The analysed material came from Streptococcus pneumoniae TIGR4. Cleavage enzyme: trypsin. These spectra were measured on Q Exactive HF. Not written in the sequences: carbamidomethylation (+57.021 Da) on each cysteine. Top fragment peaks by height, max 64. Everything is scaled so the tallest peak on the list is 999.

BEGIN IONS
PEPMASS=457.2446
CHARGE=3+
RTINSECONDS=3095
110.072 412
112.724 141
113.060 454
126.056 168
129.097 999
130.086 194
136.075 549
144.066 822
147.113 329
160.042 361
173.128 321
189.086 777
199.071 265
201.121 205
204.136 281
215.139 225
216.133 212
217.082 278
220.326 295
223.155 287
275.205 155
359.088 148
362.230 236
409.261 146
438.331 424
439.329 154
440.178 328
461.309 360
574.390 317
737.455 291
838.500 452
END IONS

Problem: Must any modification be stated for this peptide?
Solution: No modifications to list.

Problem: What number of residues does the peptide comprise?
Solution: It has 12 residues.

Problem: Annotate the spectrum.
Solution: {"y1 +K": 147.113, "y2 +K": 275.205, "y4 +VS": 461.309, "y5 +L": 574.390, "y6 +Y": 737.455, "y7 +T": 838.500, "b2 +DT": 217.082, "y1-NH3": 130.086, "b2-H2O": 199.071, "a2": 189.086, "Imm-Y": 136.075}

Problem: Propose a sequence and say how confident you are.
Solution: DTDTVTYLVSKK (prob. 0.99)

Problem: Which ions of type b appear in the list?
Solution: b2.

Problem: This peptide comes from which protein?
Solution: Small ribosomal subunit protein bS1 (rpsA, Q8CWR9), residues 80 to 91.

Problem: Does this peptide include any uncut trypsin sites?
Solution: 1: after K11.